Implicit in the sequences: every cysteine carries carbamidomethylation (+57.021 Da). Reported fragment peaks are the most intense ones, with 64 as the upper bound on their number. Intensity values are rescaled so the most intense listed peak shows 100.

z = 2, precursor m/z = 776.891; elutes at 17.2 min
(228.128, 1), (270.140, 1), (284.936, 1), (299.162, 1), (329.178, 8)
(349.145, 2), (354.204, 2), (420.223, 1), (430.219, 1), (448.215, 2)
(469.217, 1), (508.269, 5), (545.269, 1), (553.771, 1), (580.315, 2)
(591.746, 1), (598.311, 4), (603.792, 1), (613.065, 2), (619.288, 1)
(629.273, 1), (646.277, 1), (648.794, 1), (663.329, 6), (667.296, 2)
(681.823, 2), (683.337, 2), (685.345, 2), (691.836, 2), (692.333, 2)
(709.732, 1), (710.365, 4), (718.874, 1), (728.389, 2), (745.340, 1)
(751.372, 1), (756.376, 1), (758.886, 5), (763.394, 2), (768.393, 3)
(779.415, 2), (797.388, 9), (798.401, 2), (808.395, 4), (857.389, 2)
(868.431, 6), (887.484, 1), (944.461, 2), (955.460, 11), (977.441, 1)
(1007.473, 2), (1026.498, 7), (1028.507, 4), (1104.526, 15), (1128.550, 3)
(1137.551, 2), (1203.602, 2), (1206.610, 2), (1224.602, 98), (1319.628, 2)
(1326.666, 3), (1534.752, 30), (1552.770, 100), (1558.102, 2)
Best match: GLGTPTASASTTPYTK 99%
Modified residues: none; Molecular formula: C67H109N17O25; Calculated mass: 1551.7781 Da; Share of listed intensity explained: 69%; Bond coverage: 10 of 15; Taxon: Periconia digitata; Neutral mass: 1551.767 Da; Residues whose order the peaks leave open: G1-L2, P5-T6, P13-K16
Explained peaks:
(228.128, 1) [b3], (270.140, 1) [PTA internal], (284.936, 1) [unassigned], (299.162, 1) [unassigned], (329.178, 8) [b4]
(349.145, 2) [unassigned], (354.204, 2) [unassigned], (420.223, 1) [unassigned], (430.219, 1) [unassigned], (448.215, 2) [unassigned]
(469.217, 1) [unassigned], (508.269, 5) [y4], (545.269, 1) [unassigned], (553.771, 1) [unassigned], (580.315, 2) [unassigned]
(591.746, 1) [unassigned], (598.311, 4) [b7], (603.792, 1) [y12-18^2], (613.065, 2) [unassigned], (619.288, 1) [unassigned]
(629.273, 1) [unassigned], (646.277, 1) [unassigned], (648.794, 1) [unassigned], (663.329, 6) [y13^2], (667.296, 2) [unassigned]
(681.823, 2) [unassigned], (683.337, 2) [unassigned], (685.345, 2) [b8], (691.836, 2) [y14^2], (692.333, 2) [y14^2 iso1]
(709.732, 1) [unassigned], (710.365, 4) [y6], (718.874, 1) [unassigned], (728.389, 2) [a9], (745.340, 1) [unassigned]
(751.372, 1) [unassigned], (756.376, 1) [b9], (758.886, 5) [unassigned], (763.394, 2) [unassigned], (768.393, 3) [unassigned]
(779.415, 2) [unassigned], (797.388, 9) [y7], (798.401, 2) [unassigned], (808.395, 4) [unassigned], (857.389, 2) [unassigned]
(868.431, 6) [y8], (887.484, 1) [unassigned], (944.461, 2) [b11], (955.460, 11) [y9], (977.441, 1) [unassigned]
(1007.473, 2) [unassigned], (1026.498, 7) [y10], (1028.507, 4) [unassigned], (1104.526, 15) [unassigned], (1128.550, 3) [unassigned]
(1137.551, 2) [unassigned], (1203.602, 2) [unassigned], (1206.610, 2) [unassigned], (1224.602, 98) [y12], (1319.628, 2) [unassigned]
(1326.666, 3) [unassigned], (1534.752, 30) [unassigned], (1552.770, 100) [prec], (1558.102, 2) [unassigned]

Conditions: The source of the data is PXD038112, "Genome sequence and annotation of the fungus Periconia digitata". In terms of species, the sample is from Periconia digitata. The digestion used trypsin. Instrument | timsTOF Pro.